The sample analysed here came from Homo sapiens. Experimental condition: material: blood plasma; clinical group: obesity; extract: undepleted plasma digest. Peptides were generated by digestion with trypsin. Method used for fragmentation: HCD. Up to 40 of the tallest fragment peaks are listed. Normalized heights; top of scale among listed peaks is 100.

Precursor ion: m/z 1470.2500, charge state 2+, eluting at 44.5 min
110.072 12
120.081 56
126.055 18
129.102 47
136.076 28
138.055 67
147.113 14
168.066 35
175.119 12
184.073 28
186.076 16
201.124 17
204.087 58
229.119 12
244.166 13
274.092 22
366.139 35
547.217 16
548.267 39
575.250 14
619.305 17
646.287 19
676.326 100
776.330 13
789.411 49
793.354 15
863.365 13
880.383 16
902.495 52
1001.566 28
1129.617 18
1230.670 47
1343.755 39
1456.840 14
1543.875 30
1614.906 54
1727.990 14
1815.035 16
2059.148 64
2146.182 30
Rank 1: VETNMAFSPFSIASLLTQVLLGAGENTK at M+1
Certainty: 0.90
Alternative assignments: -
Mods: none
Formula: C131H212N32O42S
Intensity explained: 70%
Cleavages seen: 20 of 27
Protein match: Plasma protease C1 inhibitor (SERPING1, P05155)
Species: Homo sapiens
Order not fixed by the main ion series: V1-E2, T3-M5, P9-F10, G24-T27
Explained peaks:
120.081  imm F
129.102  y1-H2O+
147.113  y1+
201.124  a2+
229.119  b2+
548.267  y5+
575.250  b5+
619.305  y6+
646.287  b6+
676.326  y7+
776.330  b7-NH3+
789.411  y8+
793.354  b7+
863.365  b8-NH3+
880.383  b8+
902.495  y9+
1001.566  y10+
1129.617  y11+
1230.670  y12+
1343.755  y13+
1456.840  y14+
1543.875  y15+
1614.906  y16+
1727.990  y17+
1815.035  y18+
2059.148  y20+
2146.182  y21+